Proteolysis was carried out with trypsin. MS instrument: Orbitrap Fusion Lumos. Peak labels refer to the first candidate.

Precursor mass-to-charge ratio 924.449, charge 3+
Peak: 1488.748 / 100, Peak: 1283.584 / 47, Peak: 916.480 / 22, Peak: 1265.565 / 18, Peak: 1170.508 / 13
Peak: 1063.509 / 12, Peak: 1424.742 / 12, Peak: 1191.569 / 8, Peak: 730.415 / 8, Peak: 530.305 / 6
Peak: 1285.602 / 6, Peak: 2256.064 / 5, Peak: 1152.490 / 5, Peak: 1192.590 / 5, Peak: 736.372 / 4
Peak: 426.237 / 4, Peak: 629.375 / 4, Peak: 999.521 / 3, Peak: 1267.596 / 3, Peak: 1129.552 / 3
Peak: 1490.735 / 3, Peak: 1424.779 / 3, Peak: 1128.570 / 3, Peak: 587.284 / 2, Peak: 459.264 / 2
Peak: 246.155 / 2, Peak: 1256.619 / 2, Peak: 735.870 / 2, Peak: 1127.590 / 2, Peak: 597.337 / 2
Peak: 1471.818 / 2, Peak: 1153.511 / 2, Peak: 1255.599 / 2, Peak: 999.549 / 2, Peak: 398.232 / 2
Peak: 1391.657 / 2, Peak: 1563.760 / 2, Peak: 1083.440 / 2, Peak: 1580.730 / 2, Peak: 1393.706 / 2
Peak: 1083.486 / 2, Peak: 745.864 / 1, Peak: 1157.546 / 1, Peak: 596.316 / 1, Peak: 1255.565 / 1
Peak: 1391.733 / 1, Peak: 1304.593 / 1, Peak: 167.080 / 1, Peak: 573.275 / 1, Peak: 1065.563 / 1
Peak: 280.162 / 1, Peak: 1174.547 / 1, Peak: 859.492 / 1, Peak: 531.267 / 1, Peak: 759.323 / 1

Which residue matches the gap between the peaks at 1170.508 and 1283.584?
Difference 113.076, in line with leucine or isoleucine (L/I) (residue mass 113.084).

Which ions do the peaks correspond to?
y(2) 246.155; y(4) 459.264; y(5) 530.305; y(6) 629.375; y(7) 730.415; y(9) 916.480; y(10) 1063.509; y(11) 1191.569; y(14) 1488.748; b(4) 398.232; b(9) 1083.486; b(10) 1170.508; b(11) 1283.584; b(14) 1580.730; y(10)-CH4SO 999.521; y(11)-NH3 1174.547; y(11)-H2O^2 587.284; y(14)-CH4SO 1424.742; y(14)-H2O^2 735.870; y(14)-NH3^2 736.372; b(10)-H2O 1152.490; b(11)-H2O 1265.565; b(14)-NH3 1563.760

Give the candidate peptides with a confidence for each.
GLQVVEHC[Carbamidomethyl]C[Carbamidomethyl]SIPSLQM[Oxidation]GETVANVAR
Confidence in the match: 0.99

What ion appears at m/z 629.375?
The m/z 629.375 peak is y(6), meaning the last 6 residues (VANVAR), charge 1+.

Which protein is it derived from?
Probable methylmalonate-semialdehyde/malonate-semialdehyde dehydrogenase [acylating], mitochondrial (CG17896, Q7KW39), residues 127 to 151 (other genes whose proteins hold it: 1).